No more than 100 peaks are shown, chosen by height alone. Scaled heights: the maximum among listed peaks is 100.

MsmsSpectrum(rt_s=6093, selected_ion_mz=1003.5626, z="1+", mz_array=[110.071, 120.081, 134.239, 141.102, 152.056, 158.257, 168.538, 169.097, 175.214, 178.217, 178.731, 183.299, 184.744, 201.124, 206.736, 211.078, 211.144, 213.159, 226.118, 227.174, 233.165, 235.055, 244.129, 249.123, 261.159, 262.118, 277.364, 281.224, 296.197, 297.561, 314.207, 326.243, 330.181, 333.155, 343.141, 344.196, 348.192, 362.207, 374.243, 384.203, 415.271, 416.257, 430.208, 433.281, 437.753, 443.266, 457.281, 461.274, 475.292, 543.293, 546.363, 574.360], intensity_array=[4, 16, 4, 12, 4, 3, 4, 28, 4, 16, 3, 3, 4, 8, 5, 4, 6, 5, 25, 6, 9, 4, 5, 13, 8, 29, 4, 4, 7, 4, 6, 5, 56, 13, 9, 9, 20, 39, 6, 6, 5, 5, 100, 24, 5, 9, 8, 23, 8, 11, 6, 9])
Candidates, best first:
1. VTFLLPAGW - 99%
Modifications: none
Theoretical neutral mass: 1002.5539 Da
Precursor error: +1.5 ppm
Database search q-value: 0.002
Protein's organism: Homo sapiens
Order not shown by the fragments: V1-T2, G8-W9
Ions assigned: y4 430.208 | int TFL 362.207 | y2 262.118 | int PAG 226.118 | a4 433.281 | b4 461.274 | b3 348.192 | imm F 120.081 | y3 333.155 | y5 543.293 | b5 574.360 | b4-H2O 443.266 | int TFL-H2O 344.196 | int TFLL 475.292 | b2 201.124 | int FLL 374.243 | a5 546.363

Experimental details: Sampled organism(s): Homo sapiens. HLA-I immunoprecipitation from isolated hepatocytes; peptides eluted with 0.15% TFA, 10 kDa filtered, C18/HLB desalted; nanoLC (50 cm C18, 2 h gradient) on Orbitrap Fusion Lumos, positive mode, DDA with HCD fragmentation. Experimental condition: extract: HLA-I bound peptides (immunoprecipitation). The peptides were measured without protease digestion. Peptides were fragmented with HCD and the spectra were recorded on Orbitrap Fusion Lumos.